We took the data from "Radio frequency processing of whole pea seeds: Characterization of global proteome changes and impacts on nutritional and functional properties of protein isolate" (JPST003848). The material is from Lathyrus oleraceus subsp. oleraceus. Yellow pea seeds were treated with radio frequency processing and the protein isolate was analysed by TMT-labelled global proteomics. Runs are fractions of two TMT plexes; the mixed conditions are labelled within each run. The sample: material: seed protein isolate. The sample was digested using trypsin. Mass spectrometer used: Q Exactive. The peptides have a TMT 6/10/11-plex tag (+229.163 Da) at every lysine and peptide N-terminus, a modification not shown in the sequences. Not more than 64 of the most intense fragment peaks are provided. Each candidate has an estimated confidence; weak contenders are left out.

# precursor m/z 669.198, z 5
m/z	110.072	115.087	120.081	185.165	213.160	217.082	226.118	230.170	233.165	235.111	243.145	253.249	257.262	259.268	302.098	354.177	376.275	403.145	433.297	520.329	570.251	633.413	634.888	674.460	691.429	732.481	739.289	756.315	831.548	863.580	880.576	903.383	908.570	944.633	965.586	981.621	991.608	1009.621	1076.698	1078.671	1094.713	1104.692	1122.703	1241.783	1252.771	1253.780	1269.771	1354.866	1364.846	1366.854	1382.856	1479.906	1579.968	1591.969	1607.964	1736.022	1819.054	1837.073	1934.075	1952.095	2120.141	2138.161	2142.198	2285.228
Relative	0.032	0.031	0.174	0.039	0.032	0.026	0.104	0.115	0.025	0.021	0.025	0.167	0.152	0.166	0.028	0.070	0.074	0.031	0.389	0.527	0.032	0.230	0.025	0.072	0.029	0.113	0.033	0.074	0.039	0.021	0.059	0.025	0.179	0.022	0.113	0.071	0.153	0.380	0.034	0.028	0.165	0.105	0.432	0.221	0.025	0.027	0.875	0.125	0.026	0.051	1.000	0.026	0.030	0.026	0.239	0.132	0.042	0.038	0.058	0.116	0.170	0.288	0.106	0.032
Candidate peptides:
* SKPHTIFLPQQTDADFILVVLSGK | 99%
Formula: C147[13C]12H256N33[15N]3O41 | Calculated mass: 3340.9367 Da | Explained intensity: 86% | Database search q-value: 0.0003
Ion assignments: {"110.07": "H immonium", "120.08": "F immonium", "185.17": "int LV-CO", "213.16": "int LV", "217.08": "int TD", "226.12": "int PQ", "230.17": "whole tag", "302.10": "int DAD", "354.18": "int PQQ", "376.28": "y1", "403.15": "int TDAD", "433.30": "y2", "520.33": "y3", "570.25": "int PQQTD", "633.41": "y4", "674.46": "b2", "732.48": "y5", "831.55": "y6", "880.58": "a4", "908.57": "b4", "944.63": "y7", "981.62": "a5", "991.61": "b5-H2O", "1009.62": "b5", "1094.71": "a6", "1104.69": "b6-H2O", "1122.70": "b6", "1241.78": "a7", "1269.77": "b7", "1354.87": "a8", "1364.85": "b8-H2O", "1382.86": "b8", "1479.91": "b9", "1579.97": "a10", "1607.96": "b10", "1736.02": "b11", "1819.05": "b12-H2O", "1837.07": "b12", "1934.08": "b13-H2O", "1952.10": "b13", "2120.14": "b15-H2O", "2138.16": "b15", "2285.23": "b16"}